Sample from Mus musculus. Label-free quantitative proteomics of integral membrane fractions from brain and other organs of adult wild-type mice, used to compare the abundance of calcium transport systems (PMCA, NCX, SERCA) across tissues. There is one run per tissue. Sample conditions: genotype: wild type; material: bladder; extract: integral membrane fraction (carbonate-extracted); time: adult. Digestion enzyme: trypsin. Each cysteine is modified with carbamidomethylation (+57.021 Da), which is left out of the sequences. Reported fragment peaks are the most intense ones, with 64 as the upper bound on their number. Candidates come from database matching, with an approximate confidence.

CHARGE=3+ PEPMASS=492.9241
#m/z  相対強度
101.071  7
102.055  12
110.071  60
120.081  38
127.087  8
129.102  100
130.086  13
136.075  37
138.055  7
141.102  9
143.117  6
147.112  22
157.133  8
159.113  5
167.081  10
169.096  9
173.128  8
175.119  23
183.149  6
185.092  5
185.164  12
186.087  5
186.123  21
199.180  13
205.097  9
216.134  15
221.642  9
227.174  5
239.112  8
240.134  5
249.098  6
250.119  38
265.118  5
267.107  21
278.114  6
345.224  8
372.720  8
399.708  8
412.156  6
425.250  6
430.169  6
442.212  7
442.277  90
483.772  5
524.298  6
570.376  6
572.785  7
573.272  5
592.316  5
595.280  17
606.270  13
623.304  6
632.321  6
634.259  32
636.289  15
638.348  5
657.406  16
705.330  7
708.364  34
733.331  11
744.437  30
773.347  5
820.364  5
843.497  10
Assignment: HEYGFVSSKPLGR (99%)
Monoisotopic mass: 1475.7521 Da
Matched intensity: 52%
Bond coverage: 9 of 12
Protein match: Deoxyribonuclease-1-like 2 (Dnase1l2, Q9D1G0)
Species: Mus musculus
Precursor neutral mass: 1475.750 Da
Annotated peaks: 102.055 = imm E; 110.071 = imm H; 120.081 = imm F; 136.075 = imm Y; 175.119 = y1+; 205.097 = int. GF; 216.134 = int. SK; 221.642 = y4++; 239.112 = a2+; 249.098 = b2-H2O+; 267.107 = b2+; 345.224 = y3+; 372.720 = y7++; 412.156 = b3-H2O+; 425.250 = y4-NH3+; 430.169 = b3+; 442.277 = y4+; 524.298 = y10++; 570.376 = y5+; 606.270 = a5+; 634.259 = b5+; 657.406 = y6+; 705.330 = a6+; 733.331 = b6+; 744.437 = y7+; 820.364 = b7+; 843.497 = y8+